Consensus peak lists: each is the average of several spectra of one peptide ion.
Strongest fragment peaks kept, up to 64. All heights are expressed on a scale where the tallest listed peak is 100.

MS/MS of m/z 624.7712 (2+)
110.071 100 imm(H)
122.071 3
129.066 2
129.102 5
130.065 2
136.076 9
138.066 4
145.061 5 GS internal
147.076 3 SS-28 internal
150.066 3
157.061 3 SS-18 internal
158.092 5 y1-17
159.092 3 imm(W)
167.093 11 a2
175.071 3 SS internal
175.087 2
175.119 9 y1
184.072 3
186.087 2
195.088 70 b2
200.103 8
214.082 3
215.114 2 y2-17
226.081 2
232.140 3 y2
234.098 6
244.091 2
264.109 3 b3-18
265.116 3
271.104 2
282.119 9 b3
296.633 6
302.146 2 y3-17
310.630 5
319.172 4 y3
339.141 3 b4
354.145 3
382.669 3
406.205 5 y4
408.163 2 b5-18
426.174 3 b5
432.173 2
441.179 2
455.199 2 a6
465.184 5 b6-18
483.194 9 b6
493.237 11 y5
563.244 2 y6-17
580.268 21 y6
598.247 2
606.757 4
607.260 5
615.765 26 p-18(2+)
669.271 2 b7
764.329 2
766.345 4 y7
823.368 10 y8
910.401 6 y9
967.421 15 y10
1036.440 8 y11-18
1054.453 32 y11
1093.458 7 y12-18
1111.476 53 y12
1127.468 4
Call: HGSGSGWSSSSGR (confidence 0.99)
Modifications: none
Molecular formula: C49H73N19O20
Calculated monoisotopic mass: 1247.5279 Da
Intensity explained: 82%
Bond coverage: 12 of 12
From protein: Hornerin (HRNR, Q86YZ3)
Protein's organism: Homo sapiens

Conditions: The sample was prepared from Homo sapiens. The technique used to fragment the peptides was HCD.